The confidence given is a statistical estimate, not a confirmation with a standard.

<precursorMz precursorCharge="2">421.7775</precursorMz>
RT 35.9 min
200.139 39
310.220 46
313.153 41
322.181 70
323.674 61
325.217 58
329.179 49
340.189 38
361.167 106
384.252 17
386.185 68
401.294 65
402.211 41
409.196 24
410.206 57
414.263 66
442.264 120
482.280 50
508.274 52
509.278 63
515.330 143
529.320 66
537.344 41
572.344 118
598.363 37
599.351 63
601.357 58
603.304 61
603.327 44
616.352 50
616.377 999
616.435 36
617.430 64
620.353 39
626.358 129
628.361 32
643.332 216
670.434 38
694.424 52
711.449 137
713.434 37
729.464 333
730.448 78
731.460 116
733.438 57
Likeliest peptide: ILTNLLR (95%)
Modified residues: none | Formula: C38H71N11O10 | Theoretical neutral mass: 841.5385 Da | Precursor error: +2.3 ppm | Explained intensity: 46% | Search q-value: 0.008 | Source protein: histidine kinase (cenK, A0A0H3C509) | Taxon: Caulobacter vibrioides
Interpreted peaks:
| m/z | ion |
|---|---|
| 616.377 | y5+ |
| 729.464 | y6+ |
| 515.330 | y4+ |
| 711.449 | y6-H2O+ |
| 442.264 | b4+ |
| 401.294 | y3+ |
| 599.351 | y5-NH3+ |
| 537.344 | b5-H2O+ |
| 598.363 | y5-H2O+ |

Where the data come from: The sample under study is from Caulobacter vibrioides NA1000. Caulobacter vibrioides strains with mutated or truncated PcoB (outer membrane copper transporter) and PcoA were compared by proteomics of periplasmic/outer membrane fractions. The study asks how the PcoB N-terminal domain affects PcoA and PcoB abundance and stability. Sample conditions: strain: NA1000; medium: PYE. Enzyme: trypsin. The data come from timsTOF Pro.